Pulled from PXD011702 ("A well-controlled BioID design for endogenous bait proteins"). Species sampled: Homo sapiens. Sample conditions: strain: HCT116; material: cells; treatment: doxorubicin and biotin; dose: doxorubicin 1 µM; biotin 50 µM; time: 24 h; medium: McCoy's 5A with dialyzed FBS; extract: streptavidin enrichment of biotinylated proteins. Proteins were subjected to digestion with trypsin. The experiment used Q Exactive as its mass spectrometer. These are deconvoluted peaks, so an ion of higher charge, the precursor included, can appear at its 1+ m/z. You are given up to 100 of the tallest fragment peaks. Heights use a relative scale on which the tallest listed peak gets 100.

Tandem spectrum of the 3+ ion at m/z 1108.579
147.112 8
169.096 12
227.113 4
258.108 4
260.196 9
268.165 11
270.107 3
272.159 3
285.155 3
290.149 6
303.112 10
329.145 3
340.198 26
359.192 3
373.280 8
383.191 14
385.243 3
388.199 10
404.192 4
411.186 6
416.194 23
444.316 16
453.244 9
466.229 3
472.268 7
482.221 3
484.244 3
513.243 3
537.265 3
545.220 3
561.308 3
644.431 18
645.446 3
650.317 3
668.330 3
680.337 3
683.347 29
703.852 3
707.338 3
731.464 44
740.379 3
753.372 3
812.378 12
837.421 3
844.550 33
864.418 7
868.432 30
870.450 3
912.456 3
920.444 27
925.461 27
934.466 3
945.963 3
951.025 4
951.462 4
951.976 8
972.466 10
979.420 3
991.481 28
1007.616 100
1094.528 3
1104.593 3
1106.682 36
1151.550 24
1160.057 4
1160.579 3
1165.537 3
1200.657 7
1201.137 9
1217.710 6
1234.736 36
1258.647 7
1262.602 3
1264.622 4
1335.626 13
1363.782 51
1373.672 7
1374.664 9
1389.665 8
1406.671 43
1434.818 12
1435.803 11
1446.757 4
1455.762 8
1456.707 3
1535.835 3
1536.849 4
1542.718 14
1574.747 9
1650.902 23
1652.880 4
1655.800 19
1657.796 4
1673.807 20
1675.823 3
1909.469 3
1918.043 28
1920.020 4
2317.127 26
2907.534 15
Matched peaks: 1007.616 (y9), 1363.782 (y12), 731.464 (y7), 1406.671 (b16), 1106.682 (y10), 1234.736 (y11), 844.550 (y8), 868.432 (b10), 683.347 (b8), 1918.043 (y18), 925.461 (b11), 2317.127 (b25), 1650.902 (y15), 416.194 (b5), 1673.807 (b19), 1655.800 (b19-H2O), 644.431 (y6), 444.316 (y4), 383.191 (int PAVD), 1335.626 (b15), 169.096 (int AP), 1434.818 (y13), 268.165 (int PGL), 388.199 (a5), 303.112 (int GGGM), 260.196 (y2), 453.244 (int PGLGQ), 1574.747 (b18), 373.280 (y3), 1389.665 (b16-NH3), 147.112 (y1), 1217.710 (y11-NH3), 411.186 (int PPTD), 258.108 (int EQ), 951.025 (y18-NH3^2+), 285.155 (b4), 385.243 (int SLAL), 359.192 (int SSLA), 482.221 (int PPTDA), 740.379 (b9), 329.145 (int AEQ), 272.159 (int SLA), 513.243 (b6)
Proposed peptide: LGGGMPGLGQGPPTDAPAVDTAEQVYISSLALLK
Certainty: secure
Modified residues: none
Formula: C147H239N37O48S
Bonds covered: 23 of 33
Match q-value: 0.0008
Source protein: 26S proteasome non-ATPase regulatory subunit 14 (PSMD14, O00487)
Protein positions: 7-40
Taxon: Homo sapiens
Measured neutral mass: 3322.715 Da
Residues the ladder does not order: L1-G4, G7-L8, P12-D15, P17-A18, D20-T21, S29-L30